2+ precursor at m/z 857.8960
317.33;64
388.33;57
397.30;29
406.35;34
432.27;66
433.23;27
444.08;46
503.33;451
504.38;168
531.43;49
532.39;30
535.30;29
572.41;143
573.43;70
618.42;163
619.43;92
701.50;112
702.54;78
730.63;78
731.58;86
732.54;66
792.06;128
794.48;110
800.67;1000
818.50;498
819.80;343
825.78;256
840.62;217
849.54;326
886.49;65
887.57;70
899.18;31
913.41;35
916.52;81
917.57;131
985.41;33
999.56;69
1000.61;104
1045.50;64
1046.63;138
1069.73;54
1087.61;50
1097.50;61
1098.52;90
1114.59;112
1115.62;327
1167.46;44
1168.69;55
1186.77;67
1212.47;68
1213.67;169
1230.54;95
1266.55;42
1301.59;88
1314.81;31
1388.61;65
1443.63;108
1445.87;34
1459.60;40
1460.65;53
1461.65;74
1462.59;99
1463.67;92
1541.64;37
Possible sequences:
1) [TMT6plex]-SADS[Phospho]ENALSVQER - near certain, 99%
Formula: C63[13C]4H113N19[15N]O30P
Theoretical neutral mass: 1713.7774 Da
Intensity explained: 27%
Bonds covered: 10 of 12
From protein: Mitogen-activated protein kinase kinase kinase 3 (MAP3K3, Q99759)
Residues: 337-349
Measured neutral mass: 1713.777 Da
Matched peaks: 317.33: b1, 388.33: b2, 432.27: y3, 503.33: b3, 504.38: b3 13C, 531.43: y4, 572.41: b4-H3PO4, 573.43: b4-H3PO4 13C, 618.42: y5, 701.50: b5-H3PO4, 731.58: y6, 886.49: b7-H3PO4, 913.41: b6, 916.52: y8, 999.56: b8-H3PO4, 1045.50: y9, 1097.50: b8, 1114.59: y10-H3PO4, 1167.46: b9-NH3, 1212.47: y10, 1266.55: b10-NH3

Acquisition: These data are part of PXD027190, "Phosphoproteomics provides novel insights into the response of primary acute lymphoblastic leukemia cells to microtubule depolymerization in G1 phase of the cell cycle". The sample is from Homo sapiens. Conditions of this sample: strain: ALL-5 primary acute lymphoblastic leukemia cells; material: cells (G1 phase, elutriated); health: acute lymphoblastic leukemia; medium: Iscove's Modified Dulbecco's Medium with supplements; extract: phosphopeptide enriched (TiO2 and Fe-NTA). Peptides were produced with trypsin as the protease. Mass spectrometer: Orbitrap Fusion Lumos. Low-resolution MS/MS; allow 0.5 m/z on fragment masses.